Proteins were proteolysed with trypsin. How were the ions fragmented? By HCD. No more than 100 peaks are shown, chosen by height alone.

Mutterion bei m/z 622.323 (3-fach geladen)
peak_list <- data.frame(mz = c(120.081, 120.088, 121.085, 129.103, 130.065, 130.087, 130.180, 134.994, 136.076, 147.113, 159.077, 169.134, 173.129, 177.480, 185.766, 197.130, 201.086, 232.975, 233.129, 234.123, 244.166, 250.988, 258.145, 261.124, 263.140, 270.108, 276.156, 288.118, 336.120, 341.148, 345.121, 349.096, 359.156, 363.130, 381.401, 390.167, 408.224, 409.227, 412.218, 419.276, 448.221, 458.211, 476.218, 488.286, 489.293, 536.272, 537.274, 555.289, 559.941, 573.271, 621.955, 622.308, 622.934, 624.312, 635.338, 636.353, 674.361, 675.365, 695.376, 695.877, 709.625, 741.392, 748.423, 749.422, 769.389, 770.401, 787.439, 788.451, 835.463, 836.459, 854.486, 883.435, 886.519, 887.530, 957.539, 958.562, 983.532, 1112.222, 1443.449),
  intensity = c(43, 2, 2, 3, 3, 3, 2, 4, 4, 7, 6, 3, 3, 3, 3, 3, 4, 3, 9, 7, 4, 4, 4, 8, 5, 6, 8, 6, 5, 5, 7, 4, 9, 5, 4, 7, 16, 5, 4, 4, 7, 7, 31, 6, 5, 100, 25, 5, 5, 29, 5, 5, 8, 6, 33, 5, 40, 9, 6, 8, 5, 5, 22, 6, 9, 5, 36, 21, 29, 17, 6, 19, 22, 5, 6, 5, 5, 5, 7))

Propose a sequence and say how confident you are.
AGSM(ox)LPPVNFSIVPYEK
Reliability: very strong

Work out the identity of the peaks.
Imm-F at 120.081 | Imm-F isotope at 121.085 | y1-H2O at 129.103 | y1-NH3 at 130.087 | Imm-Y at 136.076 | y1 at 147.113 | internal PV-CO at 169.134 | internal PV at 197.130 | internal PY-CO at 233.129 | y2-H2O at 258.145 | internal PY at 261.124 | y2 at 276.156 | b4-H2O at 345.121 | b4 at 363.130 | internal PYE at 390.167 | internal PPVN at 408.224 | internal PPVN isotope at 409.227 | b5-CH4SO at 412.218 | a5 at 448.221 | b5-H2O at 458.211 | b5 at 476.218 | y4 at 536.272 | y4 isotope at 537.274 | internal PPVNF at 555.289 | b6 at 573.271 | y5 at 635.338 | y12^2+ at 695.376 | y12^2+ isotope at 695.877 | a8 at 741.392 | y6 at 748.423 | y6 isotope at 749.422 | b8 at 769.389 | y7 at 835.463 | y7 isotope at 836.459 | b9 at 883.435